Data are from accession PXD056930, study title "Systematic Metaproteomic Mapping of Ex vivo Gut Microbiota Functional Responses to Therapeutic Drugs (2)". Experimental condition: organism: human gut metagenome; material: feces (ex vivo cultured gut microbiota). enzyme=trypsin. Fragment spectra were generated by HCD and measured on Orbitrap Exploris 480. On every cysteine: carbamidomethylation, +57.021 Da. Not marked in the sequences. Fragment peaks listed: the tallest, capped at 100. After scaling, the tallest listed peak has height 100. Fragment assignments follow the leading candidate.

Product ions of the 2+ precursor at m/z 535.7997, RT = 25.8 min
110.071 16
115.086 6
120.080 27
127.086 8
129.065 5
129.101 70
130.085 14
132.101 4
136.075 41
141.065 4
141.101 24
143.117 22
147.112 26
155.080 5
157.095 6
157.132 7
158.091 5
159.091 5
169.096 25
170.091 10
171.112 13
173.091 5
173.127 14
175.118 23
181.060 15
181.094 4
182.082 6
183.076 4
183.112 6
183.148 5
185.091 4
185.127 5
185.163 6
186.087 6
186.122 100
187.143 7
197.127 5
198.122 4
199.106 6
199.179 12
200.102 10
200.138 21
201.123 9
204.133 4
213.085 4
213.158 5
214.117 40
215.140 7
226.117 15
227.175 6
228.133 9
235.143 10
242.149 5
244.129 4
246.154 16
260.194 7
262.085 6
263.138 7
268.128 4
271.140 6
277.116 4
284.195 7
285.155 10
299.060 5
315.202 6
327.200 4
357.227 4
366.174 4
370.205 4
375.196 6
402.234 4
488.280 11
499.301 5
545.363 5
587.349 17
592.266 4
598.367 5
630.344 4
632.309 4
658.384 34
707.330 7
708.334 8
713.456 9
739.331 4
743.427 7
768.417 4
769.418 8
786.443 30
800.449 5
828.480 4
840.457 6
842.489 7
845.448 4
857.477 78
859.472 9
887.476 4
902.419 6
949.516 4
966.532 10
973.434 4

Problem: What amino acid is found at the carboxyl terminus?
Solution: Residue: arginine (R).

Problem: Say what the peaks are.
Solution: 158.091 -> y1-NH3; 175.118 -> y1; 186.122 -> a2; 214.117 -> b2; 246.154 -> y2; 268.128 -> b3-NH3; 271.140 -> internal-AQA; 284.195 -> internal-AVI; 285.155 -> b3; 370.205 -> internal-VAQA; 375.196 -> y3; 488.280 -> y4; 587.349 -> y5; 658.384 -> y6; 769.418 -> y7-NH3; 786.443 -> y7; 840.457 -> y8-NH3; 857.477 -> y8

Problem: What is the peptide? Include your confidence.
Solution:
  NVAQAVIEAR 99%

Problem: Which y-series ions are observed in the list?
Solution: y1, y2, y3, y4, y5, y6, y7 and y8.

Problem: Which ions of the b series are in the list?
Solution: b2 and b3.

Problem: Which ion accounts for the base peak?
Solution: At m/z 186.122 the ion is a2, which denotes the first 2 residues (NV), charge 1+, minus CO.